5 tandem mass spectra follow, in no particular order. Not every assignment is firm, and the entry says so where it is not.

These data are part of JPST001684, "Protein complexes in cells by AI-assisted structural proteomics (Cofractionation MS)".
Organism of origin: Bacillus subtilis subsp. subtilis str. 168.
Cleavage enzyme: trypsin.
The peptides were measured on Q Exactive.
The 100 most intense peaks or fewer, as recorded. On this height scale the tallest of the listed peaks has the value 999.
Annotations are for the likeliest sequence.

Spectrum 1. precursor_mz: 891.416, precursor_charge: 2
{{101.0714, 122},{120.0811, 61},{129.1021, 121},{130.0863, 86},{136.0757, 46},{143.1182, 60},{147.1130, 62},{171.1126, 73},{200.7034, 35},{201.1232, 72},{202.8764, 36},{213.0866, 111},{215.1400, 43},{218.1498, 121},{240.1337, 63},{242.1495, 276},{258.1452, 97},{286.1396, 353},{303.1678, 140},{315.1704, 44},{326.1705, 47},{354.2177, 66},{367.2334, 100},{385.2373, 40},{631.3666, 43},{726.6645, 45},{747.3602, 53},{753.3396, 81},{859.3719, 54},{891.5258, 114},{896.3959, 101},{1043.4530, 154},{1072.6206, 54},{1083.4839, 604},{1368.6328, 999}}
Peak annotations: 101.0714 (Imm-Q), 120.0811 (Imm-F), 129.1021 (y1-18), 130.0863 (y1-17), 136.0757 (Imm-Y), 147.1130 (y1), 201.1232 (y2-17), 213.0866 (int(PD)), 218.1498 (y2), 242.1495 (int(IQ)), 258.1452 (a3), 286.1396 (b3), 326.1705 (int(PDL)), 753.3396 (y6), 896.3959 (y7), 1368.6328 (y11)
Call: GDIQPDLFE(+14.02)NEYEAK (0.80); another sequence or form (0.20)

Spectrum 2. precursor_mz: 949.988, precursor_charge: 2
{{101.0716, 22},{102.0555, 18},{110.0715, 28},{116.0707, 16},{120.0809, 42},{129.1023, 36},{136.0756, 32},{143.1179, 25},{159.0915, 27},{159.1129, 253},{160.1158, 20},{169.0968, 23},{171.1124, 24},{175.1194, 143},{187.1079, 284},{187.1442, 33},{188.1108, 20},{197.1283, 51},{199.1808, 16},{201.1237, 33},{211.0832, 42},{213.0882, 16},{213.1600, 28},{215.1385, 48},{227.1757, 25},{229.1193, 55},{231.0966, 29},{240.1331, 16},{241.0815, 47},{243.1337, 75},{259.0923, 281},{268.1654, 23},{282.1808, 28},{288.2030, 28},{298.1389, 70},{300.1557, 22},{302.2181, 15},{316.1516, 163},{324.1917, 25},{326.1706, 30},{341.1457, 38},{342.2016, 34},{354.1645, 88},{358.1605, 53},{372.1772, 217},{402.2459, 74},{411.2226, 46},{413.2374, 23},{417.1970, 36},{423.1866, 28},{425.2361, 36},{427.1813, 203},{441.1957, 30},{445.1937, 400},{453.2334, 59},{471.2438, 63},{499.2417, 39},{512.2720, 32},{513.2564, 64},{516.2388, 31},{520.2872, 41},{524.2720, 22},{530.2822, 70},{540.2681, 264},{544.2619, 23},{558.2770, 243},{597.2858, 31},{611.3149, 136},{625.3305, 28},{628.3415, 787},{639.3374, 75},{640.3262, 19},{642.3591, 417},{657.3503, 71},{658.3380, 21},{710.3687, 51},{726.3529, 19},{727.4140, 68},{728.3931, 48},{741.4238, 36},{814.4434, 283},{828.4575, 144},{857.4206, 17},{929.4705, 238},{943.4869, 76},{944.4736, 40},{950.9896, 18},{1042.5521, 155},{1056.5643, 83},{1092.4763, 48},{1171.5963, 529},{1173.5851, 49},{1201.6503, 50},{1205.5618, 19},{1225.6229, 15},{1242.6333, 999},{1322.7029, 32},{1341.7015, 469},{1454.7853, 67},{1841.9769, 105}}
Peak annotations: no ion series assigned
Call: none found

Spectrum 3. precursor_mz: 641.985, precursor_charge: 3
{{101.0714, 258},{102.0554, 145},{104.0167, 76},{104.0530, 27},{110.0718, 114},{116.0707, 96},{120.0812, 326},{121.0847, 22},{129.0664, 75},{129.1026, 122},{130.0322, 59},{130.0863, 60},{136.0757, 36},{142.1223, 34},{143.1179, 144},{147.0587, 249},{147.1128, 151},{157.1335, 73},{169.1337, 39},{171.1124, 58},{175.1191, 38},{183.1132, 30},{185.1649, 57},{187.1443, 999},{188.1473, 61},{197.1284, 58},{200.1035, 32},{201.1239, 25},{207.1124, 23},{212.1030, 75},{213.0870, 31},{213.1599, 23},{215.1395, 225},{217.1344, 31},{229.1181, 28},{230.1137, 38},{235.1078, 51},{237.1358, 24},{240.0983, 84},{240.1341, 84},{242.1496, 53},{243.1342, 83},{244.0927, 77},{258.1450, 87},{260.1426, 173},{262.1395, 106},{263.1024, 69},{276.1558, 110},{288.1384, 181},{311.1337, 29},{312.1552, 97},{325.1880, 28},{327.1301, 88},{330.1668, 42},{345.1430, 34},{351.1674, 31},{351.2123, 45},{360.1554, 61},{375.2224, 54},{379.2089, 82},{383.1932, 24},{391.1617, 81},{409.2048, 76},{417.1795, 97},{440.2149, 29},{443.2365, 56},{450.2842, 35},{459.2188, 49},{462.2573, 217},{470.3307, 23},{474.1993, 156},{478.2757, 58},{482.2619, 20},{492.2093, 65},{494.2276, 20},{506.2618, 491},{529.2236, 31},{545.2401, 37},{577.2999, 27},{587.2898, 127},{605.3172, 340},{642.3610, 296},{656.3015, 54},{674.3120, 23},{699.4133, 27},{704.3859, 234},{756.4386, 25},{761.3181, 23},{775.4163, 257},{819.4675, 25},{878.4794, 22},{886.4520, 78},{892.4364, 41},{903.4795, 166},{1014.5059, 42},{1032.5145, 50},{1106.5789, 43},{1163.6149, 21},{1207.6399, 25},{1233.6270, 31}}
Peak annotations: 101.0714 (Imm-Q), 102.0554 (Imm-E), 120.0812 (Imm-F), 121.0847 (Imm-F+i), 129.1026 (y1-18), 130.0863 (y1-17), 147.1128 (y1), 235.1078 (a2), 258.1450 (y2-18), 263.1024 (b2), 276.1558 (y2), 312.1552 (int(VE[+14.0157]S-18)), 327.1301 (int(DQT-18)), 330.1668 (int(VE[+14.0157]S)), 345.1430 (int(DQT)), 375.2224 (y3), 379.2089 (y7-18^2), 391.1617 (b3), 417.1795 (int(C[+71.0371]LE)), 443.2365 (y8-18^2), 462.2573 (y4), 474.1993 (b4-18), 492.2093 (b4), 545.2401 (int(C[+71.0371]LEQ)), 587.2898 (b5-18), 605.3172 (y5), 704.3859 (y6), 775.4163 (y7), 886.4520 (y8-17), 892.4364 (b7), 903.4795 (y8), 1014.5059 (y9-18), 1032.5145 (y9)
Call: FDQTIC[+71.0371]LEQAVE[+14.0157]SVEK (0.40); another sequence or form (0.60)

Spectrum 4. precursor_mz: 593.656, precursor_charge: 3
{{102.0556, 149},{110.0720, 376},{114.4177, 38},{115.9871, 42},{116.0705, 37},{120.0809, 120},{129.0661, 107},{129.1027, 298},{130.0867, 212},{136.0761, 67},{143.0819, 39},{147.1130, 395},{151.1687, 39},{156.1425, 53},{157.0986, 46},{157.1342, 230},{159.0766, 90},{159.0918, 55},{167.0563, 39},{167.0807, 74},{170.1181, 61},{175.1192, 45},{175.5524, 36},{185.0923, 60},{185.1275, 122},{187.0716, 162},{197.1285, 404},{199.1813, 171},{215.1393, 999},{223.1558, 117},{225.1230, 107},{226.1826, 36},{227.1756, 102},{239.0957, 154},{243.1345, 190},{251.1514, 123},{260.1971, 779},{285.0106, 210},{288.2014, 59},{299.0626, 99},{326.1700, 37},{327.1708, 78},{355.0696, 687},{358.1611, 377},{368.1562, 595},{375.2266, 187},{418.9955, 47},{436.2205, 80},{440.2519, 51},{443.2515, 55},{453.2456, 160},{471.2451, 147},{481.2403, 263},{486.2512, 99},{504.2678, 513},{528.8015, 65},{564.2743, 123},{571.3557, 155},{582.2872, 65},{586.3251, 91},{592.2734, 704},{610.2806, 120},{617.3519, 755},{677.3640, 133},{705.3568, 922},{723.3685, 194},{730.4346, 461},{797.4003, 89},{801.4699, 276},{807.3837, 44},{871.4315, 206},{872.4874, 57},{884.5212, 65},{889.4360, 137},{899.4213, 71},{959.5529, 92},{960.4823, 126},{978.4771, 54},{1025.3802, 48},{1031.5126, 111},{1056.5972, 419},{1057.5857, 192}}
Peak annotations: 102.0556 (a1), 110.0720 (Imm-H), 129.1027 (y1-18), 130.0867 (y1-17), 143.0819 (int(AA)), 147.1130 (y1), 157.0986 (int(PS-28)), 157.1342 (int(AL-28)), 159.0766 (int(SA)), 167.0807 (int(PS-18)), 185.0923 (int(PS)), 185.1275 (int(AL)), 199.1813 (int(LI-28)), 215.1393 (a2), 223.1558 (int(HI-28)), 225.1230 (b2-18), 227.1756 (int(LI)), 243.1345 (b2), 251.1514 (int(HI)), 260.1971 (y2), 358.1611 (int(IED)), 368.1562 (int(SE(+14.02)H)), 375.2266 (y3), 440.2519 (int(PSAAL)), 471.2451 (int(LIED)), 481.2403 (int(ISE(+14.02)H)), 504.2678 (y4), 528.8015 (y10^2), 582.2872 (a5), 610.2806 (b5), 617.3519 (y5), 705.3568 (b6-18), 723.3685 (b6), 730.4346 (y6), 801.4699 (y7), 889.4360 (b8-18), 960.4823 (b9-18), 1031.5126 (b10-18), 1056.5972 (y10)
Call: EISE(+14.02)HIPSAALIEDIK (0.80); another sequence or form (0.20)

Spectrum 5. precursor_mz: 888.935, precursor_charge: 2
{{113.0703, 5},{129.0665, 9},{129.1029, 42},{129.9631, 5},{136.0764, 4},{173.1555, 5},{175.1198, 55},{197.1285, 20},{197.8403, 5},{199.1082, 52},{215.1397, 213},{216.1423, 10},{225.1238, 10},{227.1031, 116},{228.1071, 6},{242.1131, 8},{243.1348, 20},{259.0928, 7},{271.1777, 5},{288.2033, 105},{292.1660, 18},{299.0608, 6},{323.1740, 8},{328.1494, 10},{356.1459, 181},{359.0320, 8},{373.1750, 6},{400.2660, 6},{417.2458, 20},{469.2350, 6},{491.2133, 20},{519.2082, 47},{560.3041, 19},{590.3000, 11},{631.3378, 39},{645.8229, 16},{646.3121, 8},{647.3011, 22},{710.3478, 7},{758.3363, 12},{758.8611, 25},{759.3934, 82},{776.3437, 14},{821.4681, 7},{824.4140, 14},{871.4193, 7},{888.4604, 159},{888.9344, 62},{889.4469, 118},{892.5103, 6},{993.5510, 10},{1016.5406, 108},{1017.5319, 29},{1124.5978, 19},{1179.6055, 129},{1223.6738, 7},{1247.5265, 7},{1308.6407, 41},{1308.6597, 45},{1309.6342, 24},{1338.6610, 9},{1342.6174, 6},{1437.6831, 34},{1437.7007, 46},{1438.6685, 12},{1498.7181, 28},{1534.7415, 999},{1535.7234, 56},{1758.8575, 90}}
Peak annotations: 136.0764 (Imm-Y), 175.1198 (y1), 199.1082 (int(PE-28)), 215.1397 (a2), 216.1423 (a2+i), 225.1238 (b2-18), 227.1031 (int(PE)), 228.1071 (int(PE)+i), 243.1348 (b2), 259.0928 (int(EE)), 271.1777 (y2-17), 288.2033 (y2), 292.1660 (int(YK)), 356.1459 (int(PEE)), 417.2458 (y3), 469.2350 (b4), 519.2082 (int(PEEY)), 560.3041 (y4), 590.3000 (y9^2), 631.3378 (y5), 645.8229 (y10-18^2), 646.3121 (y10-17^2), 647.3011 (int(PEEYK)), 710.3478 (y11-18^2), 758.8611 (y12-18^2), 759.3934 (y6), 776.3437 (int(PEEYKE)), 824.4140 (y13^2), 871.4193 (b7-18), 888.9344 (precursor^2), 1016.5406 (y8), 1179.6055 (y9), 1308.6407 (y10), 1309.6342 (y10+i), 1342.6174 (b11-18), 1437.6831 (y11), 1534.7415 (y12)
Call: EIPEEYKEQAE(+14.02)ELR (0.85); another sequence or form (0.15)
Theoretical neutral mass: 1775.8578 Da; Source protein: Elongation factor G (fusA, P80868)